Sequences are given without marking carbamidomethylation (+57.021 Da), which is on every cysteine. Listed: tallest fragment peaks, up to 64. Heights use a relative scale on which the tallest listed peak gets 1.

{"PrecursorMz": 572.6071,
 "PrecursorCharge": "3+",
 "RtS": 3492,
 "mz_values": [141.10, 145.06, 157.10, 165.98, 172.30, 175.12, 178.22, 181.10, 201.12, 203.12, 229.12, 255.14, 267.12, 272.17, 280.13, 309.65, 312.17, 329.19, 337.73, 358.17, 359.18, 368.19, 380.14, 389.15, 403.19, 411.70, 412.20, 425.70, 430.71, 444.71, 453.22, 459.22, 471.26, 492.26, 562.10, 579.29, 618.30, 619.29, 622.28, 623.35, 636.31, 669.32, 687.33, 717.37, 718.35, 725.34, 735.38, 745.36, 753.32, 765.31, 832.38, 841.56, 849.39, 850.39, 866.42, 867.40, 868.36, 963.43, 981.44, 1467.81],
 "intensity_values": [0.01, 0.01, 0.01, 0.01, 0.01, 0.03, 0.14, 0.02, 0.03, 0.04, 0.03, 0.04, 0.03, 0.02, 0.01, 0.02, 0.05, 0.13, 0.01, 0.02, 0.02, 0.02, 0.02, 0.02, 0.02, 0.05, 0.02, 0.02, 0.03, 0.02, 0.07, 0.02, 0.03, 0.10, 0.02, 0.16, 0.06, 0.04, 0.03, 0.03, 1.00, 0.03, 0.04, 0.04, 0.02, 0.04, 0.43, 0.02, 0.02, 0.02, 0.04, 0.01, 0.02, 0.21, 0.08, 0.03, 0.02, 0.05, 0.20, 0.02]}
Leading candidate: IDK(gg)TDYMVGSYGPR
Confidence in the match: very high
Mass error: +0.6 ppm | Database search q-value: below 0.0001 | Protein match: Rho GDP-dissociation inhibitor 1 (ARHGDIA, P52565) | Observed mass: 1714.799 Da | Order not shown by the fragments: I1-D2, T4-D5
Fragment annotation: y6 at 636.31, y7 at 735.38, b6 at 850.39, b7 at 981.44, y5 at 579.29, y3 at 329.19, y4 at 492.26, y8 at 866.42, y6-H2O at 618.30, y3-NH3 at 312.17, b7-H2O at 963.43, b6-H2O at 832.38, b5 at 687.33, y7-H2O at 717.37, y2-NH3 at 255.14, y1 at 175.12, internal K(gg)TDY at 622.28, b2 at 229.12, a2 at 201.12, b3 at 471.26, b5-H2O at 669.32, y6-H2O²⁺ at 309.65, internal DK(gg) at 358.17, internal TDY at 380.14, y2 at 272.17, y8-NH3 at 849.39, b6²⁺ at 425.70, internal DK(gg)T at 459.22, y7²⁺ at 368.19, y7-NH3 at 718.35, internal VG at 157.10, internal GS at 145.06

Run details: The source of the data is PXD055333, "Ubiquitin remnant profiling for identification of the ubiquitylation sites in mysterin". Source species: Homo sapiens. Proteins were proteolysed with trypsin. These are HCD spectra acquired on Orbitrap Fusion Lumos.